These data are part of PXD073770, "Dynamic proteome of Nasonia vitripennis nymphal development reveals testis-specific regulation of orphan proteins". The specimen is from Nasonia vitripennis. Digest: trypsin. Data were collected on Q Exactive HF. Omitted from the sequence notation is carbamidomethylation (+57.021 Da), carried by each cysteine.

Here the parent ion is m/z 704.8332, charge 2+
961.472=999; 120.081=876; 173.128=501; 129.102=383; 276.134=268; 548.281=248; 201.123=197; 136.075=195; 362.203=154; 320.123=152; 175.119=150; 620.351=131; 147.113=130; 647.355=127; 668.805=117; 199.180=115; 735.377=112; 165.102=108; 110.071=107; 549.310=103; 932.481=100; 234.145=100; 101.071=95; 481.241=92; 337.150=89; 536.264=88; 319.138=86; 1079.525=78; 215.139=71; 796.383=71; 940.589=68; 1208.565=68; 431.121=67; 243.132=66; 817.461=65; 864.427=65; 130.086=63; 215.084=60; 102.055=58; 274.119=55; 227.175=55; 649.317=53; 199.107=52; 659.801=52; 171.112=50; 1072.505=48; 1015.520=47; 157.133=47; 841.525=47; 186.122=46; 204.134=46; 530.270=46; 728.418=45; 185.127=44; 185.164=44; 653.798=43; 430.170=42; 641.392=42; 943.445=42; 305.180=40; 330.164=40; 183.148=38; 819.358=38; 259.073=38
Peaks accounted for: 175.119 is y1 +R, 549.310 is y5, 620.351 is y6 +A, 735.377 is y7 +D, 864.427 is y8 +E, 961.472 is y9 +P, 481.241 is y9²⁺, 320.123 is b3 +GDF, 1072.505 is y10-NH3, 536.264 is y10-H2O²⁺, 430.170 is b4-H2O, 101.071 is immonium Q, 102.055 is immonium E, 120.081 is immonium F
Interpretation: GDFQPEDAGGFIR 0.90
PTMs: none
Calculated monoisotopic mass: 1407.6419 Da
Error: +7.1 ppm
Share of listed intensity explained: 39%
Bonds covered: 7 of 12
Protein: Argininosuccinate synthase (100119510, A0A7M7G3Z3)
Protein positions: 397-409
Taxon: Nasonia vitripennis
Precursor neutral mass: 1407.652 Da
Looks chimeric with: SIEM(+15.99)DGLVWGASK (2+), giving 147.113 is y1, 201.123 is b2, 234.145 is y2, 305.180 is y3, 330.164 is b3, 362.203 is y4, 548.281 is y5, 647.355 is y6, 932.481 is y9, 1208.565 is y11